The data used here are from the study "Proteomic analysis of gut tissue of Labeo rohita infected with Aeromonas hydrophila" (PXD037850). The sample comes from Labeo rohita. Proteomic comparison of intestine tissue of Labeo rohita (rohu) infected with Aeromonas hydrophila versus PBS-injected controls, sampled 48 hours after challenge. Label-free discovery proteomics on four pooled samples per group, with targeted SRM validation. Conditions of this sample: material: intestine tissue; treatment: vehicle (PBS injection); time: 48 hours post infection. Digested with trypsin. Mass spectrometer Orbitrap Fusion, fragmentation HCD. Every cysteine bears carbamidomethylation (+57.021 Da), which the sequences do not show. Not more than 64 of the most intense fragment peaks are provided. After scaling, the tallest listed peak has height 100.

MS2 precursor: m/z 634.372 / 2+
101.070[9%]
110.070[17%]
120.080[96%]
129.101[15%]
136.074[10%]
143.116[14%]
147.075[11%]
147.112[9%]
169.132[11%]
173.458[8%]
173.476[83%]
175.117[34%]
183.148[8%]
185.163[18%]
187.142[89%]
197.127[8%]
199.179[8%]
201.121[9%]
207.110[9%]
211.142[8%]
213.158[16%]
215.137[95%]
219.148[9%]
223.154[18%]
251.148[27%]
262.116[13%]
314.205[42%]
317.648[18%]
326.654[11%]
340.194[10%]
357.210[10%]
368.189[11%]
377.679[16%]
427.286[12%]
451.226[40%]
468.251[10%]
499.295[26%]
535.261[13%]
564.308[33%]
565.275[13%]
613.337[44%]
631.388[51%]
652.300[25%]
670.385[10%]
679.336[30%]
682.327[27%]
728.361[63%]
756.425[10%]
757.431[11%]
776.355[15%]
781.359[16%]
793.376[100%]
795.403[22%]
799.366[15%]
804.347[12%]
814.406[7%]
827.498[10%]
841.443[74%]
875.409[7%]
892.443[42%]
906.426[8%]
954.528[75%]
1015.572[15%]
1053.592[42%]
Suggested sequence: TLVLLDNPNIR - 0.99
Modified residues: none
Chemical formula: C56H98N16O17
Theoretical neutral mass: 1266.7296 Da
Intensity explained: 37%
Backbone bonds with an ion: 7 of 10
Precursor neutral mass: 1266.729 Da
Stretches of unproven order: T1-L2, P8-I10
Ion assignments: 175.12 y1+ | 187.14 a2+ | 197.13 b2-H2O+ | 215.14 b2+ | 314.21 b3+ | 427.29 b4+ | 499.30 y4+ | 613.34 y5+ | 728.36 y6+ | 841.44 y7+ | 954.53 y8+ | 1053.59 y9+